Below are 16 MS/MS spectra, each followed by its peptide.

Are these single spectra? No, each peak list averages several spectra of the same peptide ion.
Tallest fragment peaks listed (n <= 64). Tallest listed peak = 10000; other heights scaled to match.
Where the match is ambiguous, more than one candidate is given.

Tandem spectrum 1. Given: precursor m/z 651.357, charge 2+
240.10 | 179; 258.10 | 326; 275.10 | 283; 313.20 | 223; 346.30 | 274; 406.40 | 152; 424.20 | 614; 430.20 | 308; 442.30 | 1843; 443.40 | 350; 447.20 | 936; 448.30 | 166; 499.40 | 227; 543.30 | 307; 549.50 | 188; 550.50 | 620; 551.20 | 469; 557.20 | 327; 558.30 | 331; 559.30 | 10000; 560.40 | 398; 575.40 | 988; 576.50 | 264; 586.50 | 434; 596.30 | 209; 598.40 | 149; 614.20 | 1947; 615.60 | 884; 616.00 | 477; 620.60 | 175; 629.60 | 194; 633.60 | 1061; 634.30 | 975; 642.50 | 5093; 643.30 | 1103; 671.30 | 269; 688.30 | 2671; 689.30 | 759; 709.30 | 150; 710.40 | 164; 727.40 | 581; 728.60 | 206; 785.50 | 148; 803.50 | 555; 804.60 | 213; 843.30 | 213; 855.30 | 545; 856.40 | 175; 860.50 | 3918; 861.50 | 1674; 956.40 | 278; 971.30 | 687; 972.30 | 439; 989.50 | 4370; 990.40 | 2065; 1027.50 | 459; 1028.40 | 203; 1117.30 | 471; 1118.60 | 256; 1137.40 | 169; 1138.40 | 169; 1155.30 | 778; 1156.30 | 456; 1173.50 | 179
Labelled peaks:
- y2-NH3, 258.10
- y2, 275.10
- b3, 313.20
- y3, 346.30
- b4-H2O, 424.20
- y4-NH3, 430.20
- b4, 442.30
- b4 iso1, 443.40
- y4, 447.20
- y4 iso1, 448.30
- b5, 499.40
- y5-H2O, 557.20
- y5-NH3, 558.30
- y10++, 559.30
- y5, 575.40
- y5 iso1, 576.50
- b6-H2O, 596.30
- b6, 614.20
- y11++, 615.60
- p-H2O++, 642.50
- y6-NH3, 671.30
- y6, 688.30
- y6 iso1, 689.30
- b7, 727.40
- b7 iso1, 728.60
- y7, 803.50
- y7 iso1, 804.60
- y8-NH3, 843.30
- b8, 855.30
- b8 iso1, 856.40
- y8, 860.50
- y8 iso1, 861.50
- b9, 956.40
- y9, 989.50
- y9 iso1, 990.40
- b10, 1027.50
- b10 iso1, 1028.40
Leading candidate: ALKEGDIQTAQK (99%)
Mods: none | Share of listed intensity explained: 80% | Species: Escherichia coli

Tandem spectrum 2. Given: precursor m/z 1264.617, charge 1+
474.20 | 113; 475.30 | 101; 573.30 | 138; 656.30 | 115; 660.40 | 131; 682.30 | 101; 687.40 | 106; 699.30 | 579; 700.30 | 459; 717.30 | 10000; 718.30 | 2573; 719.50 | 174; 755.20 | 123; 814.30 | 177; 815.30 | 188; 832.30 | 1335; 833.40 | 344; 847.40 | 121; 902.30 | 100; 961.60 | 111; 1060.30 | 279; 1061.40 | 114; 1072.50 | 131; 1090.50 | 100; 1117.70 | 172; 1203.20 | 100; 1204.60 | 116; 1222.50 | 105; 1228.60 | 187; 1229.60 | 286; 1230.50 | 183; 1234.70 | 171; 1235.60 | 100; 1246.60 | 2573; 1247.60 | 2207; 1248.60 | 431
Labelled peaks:
- y7, 717.30
- y7 iso1, 718.30
- y8, 832.30
- y8 iso1, 833.40
- p-H2O, 1246.60
Leading candidate: FGVEDGSVEGLR (99%)
Mods: none | Share of listed intensity explained: 69% | Species: Escherichia coli

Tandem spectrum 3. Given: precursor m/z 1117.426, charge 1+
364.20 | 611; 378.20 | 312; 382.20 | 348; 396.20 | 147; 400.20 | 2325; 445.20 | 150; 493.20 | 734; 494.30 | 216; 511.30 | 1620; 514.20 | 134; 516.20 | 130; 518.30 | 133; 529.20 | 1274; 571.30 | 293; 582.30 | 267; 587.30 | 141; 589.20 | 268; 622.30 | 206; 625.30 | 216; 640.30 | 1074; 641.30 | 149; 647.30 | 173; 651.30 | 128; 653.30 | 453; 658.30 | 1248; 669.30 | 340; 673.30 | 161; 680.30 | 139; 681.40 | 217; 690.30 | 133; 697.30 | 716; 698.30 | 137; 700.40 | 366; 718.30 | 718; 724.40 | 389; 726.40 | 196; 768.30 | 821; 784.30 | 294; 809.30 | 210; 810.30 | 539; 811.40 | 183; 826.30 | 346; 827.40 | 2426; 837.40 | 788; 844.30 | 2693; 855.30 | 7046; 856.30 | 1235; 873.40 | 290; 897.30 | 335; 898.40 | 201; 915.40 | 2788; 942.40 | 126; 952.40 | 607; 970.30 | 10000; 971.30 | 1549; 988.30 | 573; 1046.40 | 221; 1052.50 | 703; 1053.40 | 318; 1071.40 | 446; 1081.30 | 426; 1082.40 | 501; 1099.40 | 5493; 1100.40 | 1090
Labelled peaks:
- y3, 400.20
- y4-H2O, 511.30
- y4, 529.20
- y5-H2O, 640.30
- y5, 658.30
- a7, 827.40
- y6, 844.30
- b7, 855.30
- b7 iso1, 856.30
- y7, 915.40
- b8-H2O, 952.40
- b8, 970.30
- b8 iso1, 971.30
- y8, 1046.40
- p-H2O, 1099.40
Leading candidate: AMAWEEHDE (99%)
Mods: none | Share of listed intensity explained: 71% | Species: Escherichia coli

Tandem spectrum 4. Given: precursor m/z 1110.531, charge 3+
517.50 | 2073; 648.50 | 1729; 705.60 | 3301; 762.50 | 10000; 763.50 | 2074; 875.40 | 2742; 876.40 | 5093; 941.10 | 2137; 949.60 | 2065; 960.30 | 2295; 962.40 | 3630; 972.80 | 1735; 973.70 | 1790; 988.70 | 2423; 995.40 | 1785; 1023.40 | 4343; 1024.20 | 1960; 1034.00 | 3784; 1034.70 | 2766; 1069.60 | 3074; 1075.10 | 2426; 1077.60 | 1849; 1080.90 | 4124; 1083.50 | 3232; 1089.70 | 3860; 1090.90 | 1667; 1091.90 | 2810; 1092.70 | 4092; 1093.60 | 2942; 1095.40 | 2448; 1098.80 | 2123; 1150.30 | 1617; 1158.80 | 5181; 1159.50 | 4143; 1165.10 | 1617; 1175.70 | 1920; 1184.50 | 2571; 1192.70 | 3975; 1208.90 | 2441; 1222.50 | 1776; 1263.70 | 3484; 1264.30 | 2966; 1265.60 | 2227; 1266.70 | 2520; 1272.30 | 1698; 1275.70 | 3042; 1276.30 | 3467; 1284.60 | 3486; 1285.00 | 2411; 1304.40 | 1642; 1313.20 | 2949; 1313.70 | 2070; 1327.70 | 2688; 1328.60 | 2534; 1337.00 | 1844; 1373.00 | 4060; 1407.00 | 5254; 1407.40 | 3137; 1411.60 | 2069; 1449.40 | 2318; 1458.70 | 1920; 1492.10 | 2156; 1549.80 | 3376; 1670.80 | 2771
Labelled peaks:
- y5, 517.50
- y6, 648.50
- y7, 705.60
- y8, 762.50
- y8 iso1, 763.50
- y9, 875.40
- b16++, 941.10
- y19++, 960.30
- y10, 962.40
- b18++, 1069.60
- b20-H2O++ or y12-NH3, 1175.70
- b20++, 1184.50
- y12, 1192.70
- y13, 1263.70
- b22-H2O++, 1275.70
- b22++, 1284.60
- b23-H2O++, 1304.40
- b23++, 1313.20
- y26++, 1407.00
- b25++, 1407.40
- b11, 1411.60
- b28++, 1549.80
- b14, 1670.80
Leading candidate: FLRTPEYDELFSGDPIWATESIGGMGLDGR (99%)
Mods: none | Share of listed intensity explained: 40% | Species: Escherichia coli

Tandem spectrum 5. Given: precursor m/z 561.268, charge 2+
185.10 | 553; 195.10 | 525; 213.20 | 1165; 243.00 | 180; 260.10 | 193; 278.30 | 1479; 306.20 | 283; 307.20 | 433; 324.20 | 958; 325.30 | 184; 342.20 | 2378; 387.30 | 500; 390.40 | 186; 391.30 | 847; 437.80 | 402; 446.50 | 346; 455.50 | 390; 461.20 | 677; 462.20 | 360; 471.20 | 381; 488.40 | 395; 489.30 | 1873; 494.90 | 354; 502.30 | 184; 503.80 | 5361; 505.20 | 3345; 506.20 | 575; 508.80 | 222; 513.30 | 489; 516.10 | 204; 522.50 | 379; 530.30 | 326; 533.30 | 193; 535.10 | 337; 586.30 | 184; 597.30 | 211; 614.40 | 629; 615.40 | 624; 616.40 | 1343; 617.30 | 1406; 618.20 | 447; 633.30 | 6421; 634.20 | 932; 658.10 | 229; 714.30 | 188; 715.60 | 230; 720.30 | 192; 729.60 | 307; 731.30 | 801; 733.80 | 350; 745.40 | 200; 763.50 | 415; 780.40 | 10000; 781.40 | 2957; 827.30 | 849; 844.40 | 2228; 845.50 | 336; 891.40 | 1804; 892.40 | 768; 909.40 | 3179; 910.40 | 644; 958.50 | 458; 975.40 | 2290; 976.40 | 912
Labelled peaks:
- a2, 185.10
- b2-H2O, 195.10
- b2, 213.20
- y2, 278.30
- b3-H2O, 324.20
- b3, 342.20
- y3, 391.30
- a4, 461.20
- b4-H2O, 471.20
- b4, 489.30
- y8++, 503.80
- y4, 505.20
- y4 iso1, 506.20
- y5-NH3, 616.40
- b5, 617.30
- b5 iso1, 618.20
- y5, 633.30
- y5 iso1, 634.20
- b6-NH3, 714.30
- b6, 731.30
- y6, 780.40
- y6 iso1, 781.40
- b7-NH3, 827.30
- b7, 844.40
- b7 iso1, 845.50
- y7-H2O, 891.40
- y7, 909.40
- y7 iso1, 910.40
- b8-NH3, 958.50
- b8, 975.40
- b8 iso1, 976.40
Leading candidate: DPEFQNIMK (99%)
Mods: none | Share of listed intensity explained: 84% | Species: Escherichia coli

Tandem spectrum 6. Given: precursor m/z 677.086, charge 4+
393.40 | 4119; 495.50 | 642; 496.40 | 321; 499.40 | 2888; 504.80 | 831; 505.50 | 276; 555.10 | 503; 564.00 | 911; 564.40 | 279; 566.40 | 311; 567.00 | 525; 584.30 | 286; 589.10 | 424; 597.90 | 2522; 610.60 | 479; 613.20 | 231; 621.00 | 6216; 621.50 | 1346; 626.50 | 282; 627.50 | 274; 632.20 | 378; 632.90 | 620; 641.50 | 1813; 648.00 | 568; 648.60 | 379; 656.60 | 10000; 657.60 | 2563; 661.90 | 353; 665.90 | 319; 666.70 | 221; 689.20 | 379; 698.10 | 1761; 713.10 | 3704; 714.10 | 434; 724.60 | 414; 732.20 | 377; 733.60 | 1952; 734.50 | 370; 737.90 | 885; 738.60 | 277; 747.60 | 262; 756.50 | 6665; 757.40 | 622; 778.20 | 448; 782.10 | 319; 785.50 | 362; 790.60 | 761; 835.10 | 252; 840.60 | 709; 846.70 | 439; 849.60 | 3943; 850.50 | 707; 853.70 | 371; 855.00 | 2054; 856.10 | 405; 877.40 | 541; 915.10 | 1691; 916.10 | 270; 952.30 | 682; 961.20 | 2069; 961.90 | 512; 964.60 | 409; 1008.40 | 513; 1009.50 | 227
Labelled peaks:
- y7++, 393.40
- y9++, 499.40
- b9++ or y14+++, 504.80
- y10++, 564.00
- b10++, 597.90
- y11++, 621.00
- b11++, 641.50
- y12++, 656.60
- b12++, 698.10
- y13++, 713.10
- b13++, 733.60
- y20+++, 737.90
- y14++, 756.50
- y7, 785.50
- y15++, 849.60
- b15++, 855.00
- b8, 877.40
- y16++, 915.10
- b17++, 961.20
- b9, 1008.40
- b9 iso1, 1009.50
Leading candidate: DKNHPSVVMWSIANEPDTRPQGAR (90%)
Mods: none | Share of listed intensity explained: 73% | Species: Escherichia coli

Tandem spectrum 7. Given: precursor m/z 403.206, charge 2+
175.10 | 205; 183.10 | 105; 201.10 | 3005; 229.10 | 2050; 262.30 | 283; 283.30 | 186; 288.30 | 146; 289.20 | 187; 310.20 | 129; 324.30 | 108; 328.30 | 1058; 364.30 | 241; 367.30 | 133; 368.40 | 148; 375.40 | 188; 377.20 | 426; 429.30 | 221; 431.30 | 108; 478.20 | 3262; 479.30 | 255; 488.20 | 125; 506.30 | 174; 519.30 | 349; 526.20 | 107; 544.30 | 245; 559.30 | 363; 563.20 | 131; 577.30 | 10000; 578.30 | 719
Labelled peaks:
- y1, 175.10
- a2, 201.10
- b2, 229.10
- y2, 262.30
- b3, 328.30
- y3, 377.20
- b4, 429.30
- y4, 478.20
- y4 iso1, 479.30
- b5, 544.30
- y5-H2O, 559.30
- y5, 577.30
- y5 iso1, 578.30
Leading candidate: DIVTDSR (99%)
Mods: none | Share of listed intensity explained: 90% | Species: Escherichia coli

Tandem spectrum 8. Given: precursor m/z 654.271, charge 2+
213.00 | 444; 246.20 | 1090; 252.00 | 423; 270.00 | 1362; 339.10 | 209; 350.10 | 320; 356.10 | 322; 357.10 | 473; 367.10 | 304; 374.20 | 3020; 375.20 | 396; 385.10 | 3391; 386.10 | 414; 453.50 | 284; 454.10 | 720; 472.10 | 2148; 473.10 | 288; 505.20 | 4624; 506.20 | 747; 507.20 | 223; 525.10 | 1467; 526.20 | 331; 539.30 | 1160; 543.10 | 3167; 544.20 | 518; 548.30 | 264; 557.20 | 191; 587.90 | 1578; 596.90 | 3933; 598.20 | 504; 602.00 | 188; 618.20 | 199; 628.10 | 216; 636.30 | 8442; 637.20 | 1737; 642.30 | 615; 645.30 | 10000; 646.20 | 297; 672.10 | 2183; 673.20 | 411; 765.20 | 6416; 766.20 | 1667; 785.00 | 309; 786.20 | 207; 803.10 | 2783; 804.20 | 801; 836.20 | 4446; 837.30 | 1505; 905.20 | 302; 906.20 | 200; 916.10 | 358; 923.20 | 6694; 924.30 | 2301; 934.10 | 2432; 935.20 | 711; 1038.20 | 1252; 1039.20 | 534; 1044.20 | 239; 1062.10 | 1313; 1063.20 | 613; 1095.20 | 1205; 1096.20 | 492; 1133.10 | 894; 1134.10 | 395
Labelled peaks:
- b2, 213.00
- y2, 246.20
- b3-H2O, 252.00
- b3, 270.00
- y3-H2O, 356.10
- b4-H2O, 367.10
- y3, 374.20
- y3 iso1, 375.20
- b4, 385.10
- b4 iso1, 386.10
- b5-H2O, 454.10
- b5, 472.10
- b5 iso1, 473.10
- y4, 505.20
- y4 iso1, 506.20
- b6-H2O, 525.10
- b6-H2O iso1, 526.20
- y10-H2O++, 539.30
- b6, 543.10
- b6 iso1, 544.20
- y10++, 548.30
- y11-H2O++, 587.90
- y11++, 596.90
- y5-H2O, 618.20
- y5, 636.30
- y5 iso1, 637.20
- p-H2O++, 645.30
- b7, 672.10
- b7 iso1, 673.20
- y6, 765.20
- y6 iso1, 766.20
- b8-H2O, 785.00
- b8, 803.10
- b8 iso1, 804.20
- y7, 836.20
- y7 iso1, 837.30
- y8-H2O, 905.20
- b9-H2O, 916.10
- y8, 923.20
- y8 iso1, 924.30
- b9, 934.10
- b9 iso1, 935.20
- y9, 1038.20
- y9 iso1, 1039.20
- b10-H2O, 1044.20
- b10, 1062.10
- b10 iso1, 1063.20
- y10, 1095.20
- y10 iso1, 1096.20
- b11, 1133.10
- b11 iso1, 1134.10
Leading candidate: DPGDSAEMMQAR (99%)
Mods: none | Share of listed intensity explained: 96% | Species: Escherichia coli

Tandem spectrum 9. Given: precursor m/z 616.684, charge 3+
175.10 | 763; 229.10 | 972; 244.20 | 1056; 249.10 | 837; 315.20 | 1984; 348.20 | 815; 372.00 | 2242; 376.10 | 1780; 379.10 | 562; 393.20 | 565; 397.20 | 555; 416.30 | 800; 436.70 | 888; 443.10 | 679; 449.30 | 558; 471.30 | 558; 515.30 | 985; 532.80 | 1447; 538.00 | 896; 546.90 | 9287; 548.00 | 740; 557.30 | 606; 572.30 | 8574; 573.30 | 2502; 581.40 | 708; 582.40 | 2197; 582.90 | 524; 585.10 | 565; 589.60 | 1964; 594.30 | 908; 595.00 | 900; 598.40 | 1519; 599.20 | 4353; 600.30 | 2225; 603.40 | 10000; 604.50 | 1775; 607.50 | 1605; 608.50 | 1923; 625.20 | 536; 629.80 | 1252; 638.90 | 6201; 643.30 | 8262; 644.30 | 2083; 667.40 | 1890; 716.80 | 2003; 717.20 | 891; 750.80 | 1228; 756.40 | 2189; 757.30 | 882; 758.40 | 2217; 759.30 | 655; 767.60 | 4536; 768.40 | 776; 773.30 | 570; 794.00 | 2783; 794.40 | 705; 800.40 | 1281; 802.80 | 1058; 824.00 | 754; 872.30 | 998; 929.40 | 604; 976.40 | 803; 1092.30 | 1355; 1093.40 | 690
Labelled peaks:
- y2, 244.20
- b2, 249.10
- y3, 315.20
- b3, 348.20
- y4, 416.30
- b8++, 436.70
- b4, 449.30
- y5, 515.30
- b10++, 546.90
- y6, 572.30
- y6 iso1, 573.30
- b11-H2O++, 594.30
- b11++, 603.40
- y7-H2O, 625.20
- b12-H2O++, 629.80
- b12++, 638.90
- y7, 643.30
- y7 iso1, 644.30
- b13++, 667.40
- b14++, 716.80
- y15++, 750.80
- y8, 756.40
- y8 iso1, 757.30
- b15-H2O++, 758.40
- b15++, 767.60
- b7, 773.30
- b16-H2O++, 794.00
- y16++, 800.40
- b16++, 802.80
- b8, 872.30
- b9, 929.40
- y10, 976.40
Leading candidate: E[-18.0106]HVTKPVVGYIAGVTAPK (99%)
Mods: cyclisation to pyroglutamate on E1 | Share of listed intensity explained: 68% | Species: Escherichia coli

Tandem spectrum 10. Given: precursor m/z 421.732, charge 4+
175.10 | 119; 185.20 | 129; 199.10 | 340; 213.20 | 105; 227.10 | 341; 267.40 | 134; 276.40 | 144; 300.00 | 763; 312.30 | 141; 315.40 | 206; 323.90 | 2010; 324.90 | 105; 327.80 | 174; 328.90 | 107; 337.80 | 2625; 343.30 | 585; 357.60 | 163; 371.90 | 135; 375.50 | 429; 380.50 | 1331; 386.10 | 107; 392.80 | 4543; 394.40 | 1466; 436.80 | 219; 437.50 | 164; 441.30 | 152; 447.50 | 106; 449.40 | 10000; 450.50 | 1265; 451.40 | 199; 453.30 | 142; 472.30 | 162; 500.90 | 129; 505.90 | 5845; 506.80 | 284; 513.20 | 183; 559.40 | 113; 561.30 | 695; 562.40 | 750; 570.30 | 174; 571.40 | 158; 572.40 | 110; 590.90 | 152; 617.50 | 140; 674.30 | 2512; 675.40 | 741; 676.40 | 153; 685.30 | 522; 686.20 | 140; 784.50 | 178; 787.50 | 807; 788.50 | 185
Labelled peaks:
- y7+++, 300.00
- b6++ or y8+++, 337.80
- y5++, 343.30
- y9+++, 375.50
- y6++, 392.80
- b7++ or y10+++, 394.40
- y7++, 449.40
- y8++, 505.90
- b5, 561.30
- y9++, 562.40
- b6, 674.30
- b6 iso1, 675.40
- y5, 685.30
- y5 iso1, 686.20
- b7, 787.50
- b7 iso1, 788.50
Leading candidate: FKDLGLLIVDEEHR (99%)
Mods: none | Share of listed intensity explained: 77% | Species: Escherichia coli

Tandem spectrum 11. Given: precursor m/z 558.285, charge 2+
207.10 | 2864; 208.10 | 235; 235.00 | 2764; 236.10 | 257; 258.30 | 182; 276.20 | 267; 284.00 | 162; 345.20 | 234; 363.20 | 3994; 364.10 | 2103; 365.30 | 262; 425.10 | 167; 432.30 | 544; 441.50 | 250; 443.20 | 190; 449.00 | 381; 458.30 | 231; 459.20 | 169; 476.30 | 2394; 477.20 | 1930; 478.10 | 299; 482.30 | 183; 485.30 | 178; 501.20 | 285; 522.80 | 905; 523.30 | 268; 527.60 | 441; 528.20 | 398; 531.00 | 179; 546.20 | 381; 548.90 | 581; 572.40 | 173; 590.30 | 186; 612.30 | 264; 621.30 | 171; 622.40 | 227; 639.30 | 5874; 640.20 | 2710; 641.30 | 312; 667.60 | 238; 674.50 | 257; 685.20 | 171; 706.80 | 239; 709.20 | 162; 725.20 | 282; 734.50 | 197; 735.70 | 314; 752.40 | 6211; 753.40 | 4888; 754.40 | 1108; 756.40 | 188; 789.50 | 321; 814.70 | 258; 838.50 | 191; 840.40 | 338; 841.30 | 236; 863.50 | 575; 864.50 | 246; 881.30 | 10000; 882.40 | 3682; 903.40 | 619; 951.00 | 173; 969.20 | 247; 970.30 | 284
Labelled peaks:
- a2, 207.10
- b2, 235.00
- y2, 276.20
- y3-H2O, 345.20
- y3, 363.20
- b3, 364.10
- b3 iso1, 365.30
- y4-H2O, 458.30
- y4, 476.30
- y8++, 522.80
- a5, 612.30
- y5, 639.30
- y6, 752.40
- b7, 840.40
- b7 iso1, 841.30
- y7-H2O, 863.50
- y7, 881.30
- y7 iso1, 882.40
Leading candidate: AYELYLSEK (99%)
Mods: none | Share of listed intensity explained: 66% | Species: Escherichia coli

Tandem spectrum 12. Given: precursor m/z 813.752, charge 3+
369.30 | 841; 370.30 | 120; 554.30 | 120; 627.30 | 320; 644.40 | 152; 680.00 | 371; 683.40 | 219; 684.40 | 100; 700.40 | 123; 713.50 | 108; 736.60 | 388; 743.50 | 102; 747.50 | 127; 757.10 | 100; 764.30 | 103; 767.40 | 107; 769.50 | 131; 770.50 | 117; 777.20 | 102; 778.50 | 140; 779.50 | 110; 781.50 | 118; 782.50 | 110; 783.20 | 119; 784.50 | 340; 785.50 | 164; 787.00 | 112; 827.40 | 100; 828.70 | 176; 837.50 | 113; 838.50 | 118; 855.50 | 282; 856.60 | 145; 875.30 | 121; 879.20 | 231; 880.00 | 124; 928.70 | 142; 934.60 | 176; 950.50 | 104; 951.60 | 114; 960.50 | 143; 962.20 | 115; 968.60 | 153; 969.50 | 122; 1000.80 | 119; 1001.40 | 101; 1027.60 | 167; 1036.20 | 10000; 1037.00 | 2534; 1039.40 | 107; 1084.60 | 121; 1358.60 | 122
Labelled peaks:
- y3, 369.30
- y3 iso1, 370.30
- b15++, 680.00
- y6, 683.40
- y6 iso1, 684.40
- b16++, 736.60
- y7, 784.50
- y7 iso1, 785.50
- b19++, 879.20
- b22++, 1036.20
Leading candidate: FGQGLGLGGEWGGAALLATENAPPR (90%)
Mods: none | Share of listed intensity explained: 62% | Species: Escherichia coli

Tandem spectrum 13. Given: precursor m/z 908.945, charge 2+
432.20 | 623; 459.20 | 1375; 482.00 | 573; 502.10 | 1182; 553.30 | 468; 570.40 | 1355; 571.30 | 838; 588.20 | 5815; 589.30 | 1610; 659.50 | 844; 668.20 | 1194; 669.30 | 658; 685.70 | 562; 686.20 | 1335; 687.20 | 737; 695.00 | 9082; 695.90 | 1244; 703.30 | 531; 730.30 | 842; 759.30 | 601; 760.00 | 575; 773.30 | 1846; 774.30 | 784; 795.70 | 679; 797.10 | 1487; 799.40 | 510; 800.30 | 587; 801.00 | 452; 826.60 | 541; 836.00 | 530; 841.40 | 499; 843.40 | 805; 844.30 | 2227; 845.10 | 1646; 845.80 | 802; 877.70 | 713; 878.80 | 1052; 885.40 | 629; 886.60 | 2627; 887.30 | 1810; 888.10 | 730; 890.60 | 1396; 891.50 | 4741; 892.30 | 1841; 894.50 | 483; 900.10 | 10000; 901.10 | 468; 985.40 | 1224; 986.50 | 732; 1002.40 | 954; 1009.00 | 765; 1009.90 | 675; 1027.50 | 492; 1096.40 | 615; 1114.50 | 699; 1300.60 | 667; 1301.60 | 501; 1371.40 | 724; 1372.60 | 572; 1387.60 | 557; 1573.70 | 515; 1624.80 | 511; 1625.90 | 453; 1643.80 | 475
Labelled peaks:
- y3, 459.20
- b5-H2O, 482.00
- y8++, 502.10
- y4, 588.20
- y4 iso1, 589.30
- y10++, 659.50
- b6-H2O, 668.20
- b6-H2O iso1, 669.30
- b6, 686.20
- b6 iso1, 687.20
- y11++, 695.00
- y5, 703.30
- y12++, 759.30
- y6-NH3, 773.30
- y6-NH3 iso1, 774.30
- b7-H2O, 797.10
- y14++, 844.30
- y7-H2O, 885.40
- p-H2O++, 900.10
- y8-NH3, 985.40
- y8-NH3 iso1, 986.50
- y8, 1002.40
- b9, 1027.50
- b10-H2O, 1096.40
- y10-NH3, 1300.60
- y10-NH3 iso1, 1301.60
- b14-H2O, 1624.80
- b14-H2O iso1, 1625.90
Leading candidate: EVAEAWEVLSDEQRR (99%)
Mods: none | Share of listed intensity explained: 59% | Species: Escherichia coli

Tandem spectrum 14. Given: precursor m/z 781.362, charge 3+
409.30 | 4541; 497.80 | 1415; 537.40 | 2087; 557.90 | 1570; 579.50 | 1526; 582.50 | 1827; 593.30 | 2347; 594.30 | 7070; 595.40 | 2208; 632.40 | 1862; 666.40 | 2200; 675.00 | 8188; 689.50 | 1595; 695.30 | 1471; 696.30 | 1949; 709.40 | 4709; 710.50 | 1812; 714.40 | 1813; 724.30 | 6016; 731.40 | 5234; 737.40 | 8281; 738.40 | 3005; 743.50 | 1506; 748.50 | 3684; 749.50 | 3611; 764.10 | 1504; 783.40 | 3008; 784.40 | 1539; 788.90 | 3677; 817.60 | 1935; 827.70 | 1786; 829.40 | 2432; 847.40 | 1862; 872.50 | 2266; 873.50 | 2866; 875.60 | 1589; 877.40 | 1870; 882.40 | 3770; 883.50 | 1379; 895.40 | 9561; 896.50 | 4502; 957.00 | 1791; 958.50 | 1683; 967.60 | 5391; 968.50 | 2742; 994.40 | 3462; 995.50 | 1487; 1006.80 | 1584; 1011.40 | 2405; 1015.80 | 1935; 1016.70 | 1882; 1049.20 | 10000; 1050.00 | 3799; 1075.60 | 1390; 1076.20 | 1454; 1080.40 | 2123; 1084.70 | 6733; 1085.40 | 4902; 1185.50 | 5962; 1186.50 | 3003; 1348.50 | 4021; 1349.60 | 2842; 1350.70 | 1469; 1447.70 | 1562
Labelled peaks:
- y3, 409.30
- y9++, 497.80
- y4, 537.40
- b11++, 557.90
- y10++, 579.50
- b12++, 593.30
- y5, 594.30
- y5 iso1, 595.40
- y12++ or b7-H2O, 666.40
- b13++, 675.00
- y6, 709.40
- y6 iso1, 710.50
- b14++, 724.30
- b8, 783.40
- b8 iso1, 784.40
- b15++, 788.90
- b16++, 817.60
- y8-H2O, 877.40
- b9, 882.40
- b9 iso1, 883.50
- y8, 895.40
- y8 iso1, 896.50
- b19-H2O++, 958.50
- b19++, 967.60
- y9, 994.40
- y9 iso1, 995.50
- b10, 1011.40
- y19++, 1015.80
- b20++, 1049.20
- b21-H2O++, 1075.60
- b21++, 1084.70
- b12, 1185.50
- b12 iso1, 1186.50
- b13, 1348.50
- b13 iso1, 1349.60
- b14, 1447.70
Leading candidate: ALQGEQGVVECAYVEGDGQYAR (99%)
Mods: none | Share of listed intensity explained: 64% | Species: Escherichia coli

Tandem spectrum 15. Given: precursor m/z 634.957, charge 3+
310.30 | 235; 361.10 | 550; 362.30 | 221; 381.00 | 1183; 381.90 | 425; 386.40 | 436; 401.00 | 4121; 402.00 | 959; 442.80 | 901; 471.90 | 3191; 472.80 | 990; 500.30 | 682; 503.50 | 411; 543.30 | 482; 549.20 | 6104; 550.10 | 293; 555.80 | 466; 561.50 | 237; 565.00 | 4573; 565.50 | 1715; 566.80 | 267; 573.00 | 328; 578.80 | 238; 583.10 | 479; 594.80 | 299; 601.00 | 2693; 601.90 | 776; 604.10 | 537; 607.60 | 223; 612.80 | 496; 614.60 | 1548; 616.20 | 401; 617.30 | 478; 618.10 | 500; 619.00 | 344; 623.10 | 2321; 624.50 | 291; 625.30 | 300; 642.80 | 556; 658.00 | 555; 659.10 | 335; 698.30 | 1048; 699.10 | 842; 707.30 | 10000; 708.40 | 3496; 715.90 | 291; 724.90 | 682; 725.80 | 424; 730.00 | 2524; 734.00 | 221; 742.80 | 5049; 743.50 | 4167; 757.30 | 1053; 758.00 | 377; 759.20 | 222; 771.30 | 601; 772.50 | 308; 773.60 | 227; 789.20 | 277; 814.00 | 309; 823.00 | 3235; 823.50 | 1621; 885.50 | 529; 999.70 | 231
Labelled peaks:
- y8++, 442.80
- y9++, 500.30
- y15+++, 549.20
- y10++, 565.00
- y11++, 614.60
- y12++, 642.80
- y13-H2O++, 698.30
- y13++, 707.30
- y14++, 742.80
- b7-H2O, 757.30
- y7, 771.30
- y15++, 823.00
Leading candidate: EEC[+57.0215]AEGVEDIMHTLAAK (99%)
Mods: carbamidomethylation on C3 | Share of listed intensity explained: 44% | Species: Escherichia coli

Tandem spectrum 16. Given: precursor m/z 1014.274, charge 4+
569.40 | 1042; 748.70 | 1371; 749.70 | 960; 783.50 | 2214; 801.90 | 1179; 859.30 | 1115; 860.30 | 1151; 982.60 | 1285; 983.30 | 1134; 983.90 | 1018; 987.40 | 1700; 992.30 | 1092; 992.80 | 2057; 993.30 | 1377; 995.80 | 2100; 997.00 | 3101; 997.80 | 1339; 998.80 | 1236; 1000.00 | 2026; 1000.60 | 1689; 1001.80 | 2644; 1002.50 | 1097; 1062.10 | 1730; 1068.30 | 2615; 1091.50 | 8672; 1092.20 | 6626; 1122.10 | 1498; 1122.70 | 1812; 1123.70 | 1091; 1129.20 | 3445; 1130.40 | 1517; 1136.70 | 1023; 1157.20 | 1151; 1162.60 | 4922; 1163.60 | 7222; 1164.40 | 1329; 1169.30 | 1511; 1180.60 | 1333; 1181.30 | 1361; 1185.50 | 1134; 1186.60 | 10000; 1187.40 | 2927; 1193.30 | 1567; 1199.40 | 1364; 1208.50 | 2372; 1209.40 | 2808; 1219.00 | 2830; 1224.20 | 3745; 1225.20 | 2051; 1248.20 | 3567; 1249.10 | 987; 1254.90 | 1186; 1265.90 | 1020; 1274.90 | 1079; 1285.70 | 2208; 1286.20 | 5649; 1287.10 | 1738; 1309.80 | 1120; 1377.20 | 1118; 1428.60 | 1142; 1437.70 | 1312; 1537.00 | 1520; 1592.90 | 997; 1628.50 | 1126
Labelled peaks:
- b6, 569.40
- y20+++, 748.70
- b8, 783.50
- y14++, 801.90
- b10, 982.60
- y9-H2O, 1002.50
- y30+++, 1091.50
- y20++, 1122.10
- y31+++, 1129.20
- y32+++, 1162.60
- b12-H2O, 1163.60
- b12-H2O iso1, 1164.40
- b23++, 1169.30
- y33+++, 1186.60
- y22++, 1208.50
- y34+++, 1224.20
- y26++, 1437.70
- y28++, 1537.00
Leading candidate: AKNALATIAQAQEESLGDNKPADDLLNLEGVDRDLAFK (90%)
Mods: none | Share of listed intensity explained: 40% | Species: Escherichia coli

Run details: The specimen is from Escherichia coli. Fragmented using CID. MS2 resolution: low (0.5 m/z tolerance).